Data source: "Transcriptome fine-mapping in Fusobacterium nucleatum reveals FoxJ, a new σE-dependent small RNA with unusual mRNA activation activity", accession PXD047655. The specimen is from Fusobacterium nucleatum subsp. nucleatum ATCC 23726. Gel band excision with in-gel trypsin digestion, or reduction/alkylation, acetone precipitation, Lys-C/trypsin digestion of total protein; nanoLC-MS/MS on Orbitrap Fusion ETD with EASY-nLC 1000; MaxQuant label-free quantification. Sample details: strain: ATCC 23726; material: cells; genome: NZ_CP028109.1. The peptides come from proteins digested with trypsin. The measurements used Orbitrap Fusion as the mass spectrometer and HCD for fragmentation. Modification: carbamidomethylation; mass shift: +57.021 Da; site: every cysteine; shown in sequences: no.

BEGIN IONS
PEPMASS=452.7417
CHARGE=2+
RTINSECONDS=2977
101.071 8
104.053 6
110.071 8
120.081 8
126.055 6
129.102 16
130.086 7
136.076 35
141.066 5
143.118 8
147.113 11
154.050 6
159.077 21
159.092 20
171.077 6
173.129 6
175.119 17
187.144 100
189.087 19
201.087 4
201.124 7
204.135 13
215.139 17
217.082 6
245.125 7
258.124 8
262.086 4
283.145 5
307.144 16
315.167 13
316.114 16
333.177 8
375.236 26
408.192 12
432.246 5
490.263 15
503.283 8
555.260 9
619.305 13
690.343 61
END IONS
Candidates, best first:
1. TLAEDISR | 0.99
Modified residues: none | Precursor mass error: +3.0 ppm | Explained intensity: 49% | Cleavages seen: 5 of 7 | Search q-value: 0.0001 | From protein: Alpha-1,4 glucan phosphorylase (glgP, D5RDL7) | Location: 260-267 | Organism: Fusobacterium nucleatum | Neutral mass: 903.469 Da
Peak assignments: IS-28 internal (173.13), y1 (175.12), a2 (187.14), AE internal (201.09), IS internal (201.12), b2 (215.14), y2-17 (245.13), AED internal (316.11), y3 (375.24), y4 (490.26), y5 (619.31), y6 (690.34)